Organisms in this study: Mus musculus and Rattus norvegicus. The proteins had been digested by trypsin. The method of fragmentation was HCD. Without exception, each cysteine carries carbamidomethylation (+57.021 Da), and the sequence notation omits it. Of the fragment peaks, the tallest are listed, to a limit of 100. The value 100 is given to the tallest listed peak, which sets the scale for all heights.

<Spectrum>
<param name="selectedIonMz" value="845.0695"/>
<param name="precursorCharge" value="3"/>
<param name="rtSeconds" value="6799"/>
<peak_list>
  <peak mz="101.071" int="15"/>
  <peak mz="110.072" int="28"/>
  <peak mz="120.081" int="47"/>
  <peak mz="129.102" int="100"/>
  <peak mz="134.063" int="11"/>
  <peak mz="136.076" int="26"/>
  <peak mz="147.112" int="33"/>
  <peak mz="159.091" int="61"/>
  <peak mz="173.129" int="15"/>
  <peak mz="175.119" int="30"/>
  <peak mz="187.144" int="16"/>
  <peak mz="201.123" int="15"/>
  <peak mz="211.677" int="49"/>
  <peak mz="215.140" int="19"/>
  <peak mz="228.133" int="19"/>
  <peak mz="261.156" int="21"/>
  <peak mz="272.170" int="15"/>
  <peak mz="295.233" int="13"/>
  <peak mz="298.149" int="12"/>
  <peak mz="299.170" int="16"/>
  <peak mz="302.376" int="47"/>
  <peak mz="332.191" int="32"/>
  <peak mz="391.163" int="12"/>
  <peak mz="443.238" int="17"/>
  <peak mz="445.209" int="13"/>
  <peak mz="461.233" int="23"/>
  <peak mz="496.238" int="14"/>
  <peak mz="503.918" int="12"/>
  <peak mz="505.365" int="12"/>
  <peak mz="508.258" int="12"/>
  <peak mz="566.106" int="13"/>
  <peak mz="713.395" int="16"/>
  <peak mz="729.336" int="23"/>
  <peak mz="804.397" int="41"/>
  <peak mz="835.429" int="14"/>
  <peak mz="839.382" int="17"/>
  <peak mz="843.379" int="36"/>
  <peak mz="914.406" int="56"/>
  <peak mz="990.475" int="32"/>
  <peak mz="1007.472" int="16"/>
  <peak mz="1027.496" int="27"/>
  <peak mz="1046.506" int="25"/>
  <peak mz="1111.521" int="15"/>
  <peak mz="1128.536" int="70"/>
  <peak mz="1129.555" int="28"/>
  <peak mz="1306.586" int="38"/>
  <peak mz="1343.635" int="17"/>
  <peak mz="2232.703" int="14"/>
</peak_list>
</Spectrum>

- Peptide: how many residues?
  Residues: 22.

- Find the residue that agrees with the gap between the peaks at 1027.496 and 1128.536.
  The step is 101.040; threonine (T) has residue mass 101.048 and matches it.

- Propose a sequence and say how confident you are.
  KWQFDVWSNDVTLANHMEAGGK
How sure: secure, 99%

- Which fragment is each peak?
  - y1-H2O, 129.10
- y11, 1128.54
- Imm-W, 159.09
- y9, 914.41
- Imm-F, 120.08
- b6, 804.40
- b10, 1306.59
- y8, 843.38
- y1, 147.11
- y4, 332.19
- b7, 990.48
- y11 M+1, 1129.56
- Imm-H, 110.07
- y10, 1027.50
- y7, 729.34
- y5, 461.23
- y3, 261.16
- internal-TL, 215.14
- b3, 443.24
- parent-NH3+++, 839.38
- internal-TL-CO, 187.14
- internal-LAN, 299.17
- internal-VT-CO, 173.13
- Imm-Q, 101.07
- y11-NH3, 1111.52
- internal-VT, 201.12
- b2-NH3, 298.15
- internal-QFD, 391.16

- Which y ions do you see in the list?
  y1, y3, y4, y5, y7, y8, y9, y10 and y11.

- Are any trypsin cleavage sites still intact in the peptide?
  1 (after K1).

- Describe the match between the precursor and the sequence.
  The m/z calculates to 845.0691, so the error is +0.4 ppm.

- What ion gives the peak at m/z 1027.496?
  That's y10 at m/z 1027.496, in other words the last 10 residues (LANHMEAGGK), charge 1+.